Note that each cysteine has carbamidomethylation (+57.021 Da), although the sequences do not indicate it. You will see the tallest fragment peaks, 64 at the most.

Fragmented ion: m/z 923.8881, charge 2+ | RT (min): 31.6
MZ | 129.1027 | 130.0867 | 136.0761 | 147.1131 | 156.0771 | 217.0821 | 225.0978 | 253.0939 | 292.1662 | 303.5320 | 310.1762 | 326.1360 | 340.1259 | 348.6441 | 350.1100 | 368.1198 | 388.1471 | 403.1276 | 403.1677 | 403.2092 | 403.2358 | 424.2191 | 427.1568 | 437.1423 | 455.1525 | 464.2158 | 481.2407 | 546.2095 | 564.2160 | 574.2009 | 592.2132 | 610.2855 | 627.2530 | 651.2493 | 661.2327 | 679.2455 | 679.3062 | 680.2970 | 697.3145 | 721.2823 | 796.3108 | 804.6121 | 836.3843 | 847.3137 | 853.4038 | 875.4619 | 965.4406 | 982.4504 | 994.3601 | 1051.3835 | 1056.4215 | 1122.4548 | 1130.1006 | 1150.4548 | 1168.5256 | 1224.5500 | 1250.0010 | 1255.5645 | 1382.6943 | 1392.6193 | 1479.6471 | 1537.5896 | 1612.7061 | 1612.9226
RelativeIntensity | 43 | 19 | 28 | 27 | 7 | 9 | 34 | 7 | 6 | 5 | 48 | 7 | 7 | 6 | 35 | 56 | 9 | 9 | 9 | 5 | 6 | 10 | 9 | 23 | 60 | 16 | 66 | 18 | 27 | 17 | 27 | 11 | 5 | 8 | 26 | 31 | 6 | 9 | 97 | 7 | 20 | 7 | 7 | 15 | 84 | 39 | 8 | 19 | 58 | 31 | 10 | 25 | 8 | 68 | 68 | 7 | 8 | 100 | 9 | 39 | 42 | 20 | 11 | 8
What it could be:
* DDHSHSWEGVSEGNYK (confidence 99%)
PTMs: none | Elemental formula: C78H107N23O30 | Calculated mass: 1845.7554 Da | Mass error: +3.4 ppm | Share of listed intensity explained: 85% | Bonds covered: 13 of 15 | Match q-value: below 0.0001 | Neutral mass: 1845.762 Da | Order not fixed by the main ion series: D1-H3
Explained peaks:
- y1-H2O+, 129.1027
- y1-NH3+, 130.0867
- Y immonium, 136.0761
- y1+, 147.1131
- SE internal, 217.0821
- HS internal, 225.0978
- DH internal, 253.0939
- y2-H2O+, 292.1662
- y2+, 310.1762
- a3+, 340.1259
- b3-H2O+, 350.1100
- b3+, 368.1198
- SEGN internal, 388.1471
- y3+, 424.2191
- a4+, 427.1568
- b4-H2O+, 437.1423
- b4+, 455.1525
- y4-NH3+, 464.2158
- y4+, 481.2407
- a5+, 564.2160
- b5-H2O+, 574.2009
- b5+, 592.2132
- y5+, 610.2855
- a6+, 651.2493
- b6-H2O+, 661.2327
- b6+, 679.2455
- y6-H2O+, 679.3062
- y6+, 697.3145
- y8-NH3+, 836.3843
- b7-H2O+, 847.3137
- y8+, 853.4038
- y9+, 982.4504
- b8+, 994.3601
- b9+, 1051.3835
- a10+, 1122.4548
- b10+, 1150.4548
- y10+, 1168.5256
- y11+, 1255.5645
- y12+, 1392.6193
- y13+, 1479.6471
- b14+, 1537.5896

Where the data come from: The sample originates from Schistosoma mansoni. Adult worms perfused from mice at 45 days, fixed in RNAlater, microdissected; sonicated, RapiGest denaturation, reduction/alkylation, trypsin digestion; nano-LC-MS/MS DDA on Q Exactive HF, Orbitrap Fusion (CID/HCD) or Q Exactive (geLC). The digesting enzyme was trypsin.